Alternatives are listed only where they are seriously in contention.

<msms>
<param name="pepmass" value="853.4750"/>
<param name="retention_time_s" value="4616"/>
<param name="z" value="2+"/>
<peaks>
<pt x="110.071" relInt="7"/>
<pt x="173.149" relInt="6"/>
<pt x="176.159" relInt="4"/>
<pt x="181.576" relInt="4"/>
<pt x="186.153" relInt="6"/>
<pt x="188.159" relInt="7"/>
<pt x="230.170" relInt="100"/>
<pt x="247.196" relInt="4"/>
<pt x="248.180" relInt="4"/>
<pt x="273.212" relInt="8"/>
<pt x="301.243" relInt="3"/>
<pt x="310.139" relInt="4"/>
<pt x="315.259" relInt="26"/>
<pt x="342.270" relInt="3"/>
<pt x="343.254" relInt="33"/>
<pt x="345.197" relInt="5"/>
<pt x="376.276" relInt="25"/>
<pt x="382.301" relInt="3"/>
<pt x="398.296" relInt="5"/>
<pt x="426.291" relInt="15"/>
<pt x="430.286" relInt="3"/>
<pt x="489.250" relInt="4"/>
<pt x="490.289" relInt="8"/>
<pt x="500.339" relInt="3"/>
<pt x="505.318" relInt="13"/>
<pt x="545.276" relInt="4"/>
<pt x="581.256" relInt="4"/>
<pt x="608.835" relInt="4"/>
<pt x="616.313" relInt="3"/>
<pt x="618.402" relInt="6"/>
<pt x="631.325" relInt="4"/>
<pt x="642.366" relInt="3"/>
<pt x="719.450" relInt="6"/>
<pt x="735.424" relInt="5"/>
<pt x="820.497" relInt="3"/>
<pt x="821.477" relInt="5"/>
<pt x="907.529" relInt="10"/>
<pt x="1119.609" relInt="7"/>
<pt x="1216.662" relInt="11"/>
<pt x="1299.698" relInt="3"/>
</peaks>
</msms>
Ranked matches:
  (+229.16)-LM(+15.99)PPDSTTIEK(+229.16) (prob. 99%)
Mods: a TMT 6/10/11-plex tag on the N-terminus, oxidation on M2 and a TMT 6/10/11-plex tag on K11 | Chemical formula: C69[13C]8H130N14[15N]2O24S | Mass error: -1.1 ppm | Species: Mus musculus
Fragment annotation:
tag ion: 230.170
b1: 343.254
a1: 315.259
y1: 376.276
b2-CH4SO: 426.291
y2: 505.318
y9: 1216.662
y6: 907.529
b2: 490.289
y8: 1119.609
y4: 719.450
y3: 618.402
b5-CH4SO: 735.424
precursor-CH4SO(2+): 821.477
y9(2+): 608.835
internal PPD: 310.139
y5: 820.497
y10-CH4SO: 1299.698

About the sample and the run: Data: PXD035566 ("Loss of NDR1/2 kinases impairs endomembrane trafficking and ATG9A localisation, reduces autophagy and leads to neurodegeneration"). The material is from Mus musculus. Sample conditions: strain: C57BL/6J background; material: hippocampus; time: postnatal day 20; extract: total proteome (phospho-enrichment flow-through), high-pH reversed-phase fraction; tmt mix: 5 control and 5 Ndr1/2 double knockout hippocampi; fraction: high-pH fraction 4. The peptides result from digestion with trypsin. Fragmentation was carried out by HCD, with Orbitrap Eclipse as the instrument.